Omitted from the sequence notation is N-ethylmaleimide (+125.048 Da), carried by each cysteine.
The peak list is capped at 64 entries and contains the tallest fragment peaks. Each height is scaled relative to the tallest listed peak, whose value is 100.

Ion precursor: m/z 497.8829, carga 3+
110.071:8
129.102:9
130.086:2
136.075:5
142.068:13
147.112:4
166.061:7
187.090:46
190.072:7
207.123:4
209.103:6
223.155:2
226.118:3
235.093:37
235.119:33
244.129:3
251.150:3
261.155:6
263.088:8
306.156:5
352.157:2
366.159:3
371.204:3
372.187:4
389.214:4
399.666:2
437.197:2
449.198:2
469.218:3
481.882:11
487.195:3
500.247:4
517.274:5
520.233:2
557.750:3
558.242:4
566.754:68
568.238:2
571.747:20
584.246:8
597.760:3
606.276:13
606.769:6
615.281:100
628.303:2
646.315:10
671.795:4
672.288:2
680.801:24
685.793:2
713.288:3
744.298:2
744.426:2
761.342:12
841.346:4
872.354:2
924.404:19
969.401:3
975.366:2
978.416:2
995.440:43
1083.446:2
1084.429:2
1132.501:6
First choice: MMPHAYDEQQNK (confident)
PTMs: none
Chemical formula: C62H94N18O21S2
Theoretical neutral mass: 1490.6282 Da
Bonds covered: 11 of 11
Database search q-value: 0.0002
Measured neutral mass: 1490.627 Da
Peak annotations: 110.071 -> imm H, 129.102 -> y1-H2O, 130.086 -> y1-NH3, 136.075 -> imm Y, 147.112 -> y1, 207.123 -> PH-CO internal, 209.103 -> HA internal, 235.093 -> a2, 235.119 -> PH internal, 244.129 -> y2-NH3, 261.155 -> y2, 263.088 -> b2, 306.156 -> PHA internal, 366.159 -> MPH internal, 371.204 -> y3-H2O, 372.187 -> y3-NH3, 389.214 -> y3, 437.197 -> MPHA internal, 469.218 -> PHAY internal, 487.195 -> HAYD internal, 500.247 -> y4-NH3, 517.274 -> y4, 557.750 -> y9-H2O^2, 558.242 -> y9-NH3^2, 566.754 -> y9^2, 568.238 -> b5, 584.246 -> PHAYD internal, 606.276 -> y10-H2O^2, 606.769 -> y10-NH3^2, 615.281 -> y10^2, 628.303 -> y5-H2O, 646.315 -> y5, 671.795 -> y11-H2O^2, 672.288 -> y11-NH3^2, 680.801 -> y11^2, 713.288 -> b6-H2O, 761.342 -> y6, 924.404 -> y7, 975.366 -> b8, 978.416 -> y8-NH3, 995.440 -> y8, 1132.501 -> y9

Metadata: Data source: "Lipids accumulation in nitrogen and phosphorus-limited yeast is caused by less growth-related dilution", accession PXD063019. Organisms in this study: Yarrowia lipolytica and Rhodotorula toruloides. Experimental condition: strain: IFO0880; material: cells; method: label-free data-dependent acquisition, Orbitrap Fusion Lumos. The digestion used trypsin. Precursors were fragmented using HCD.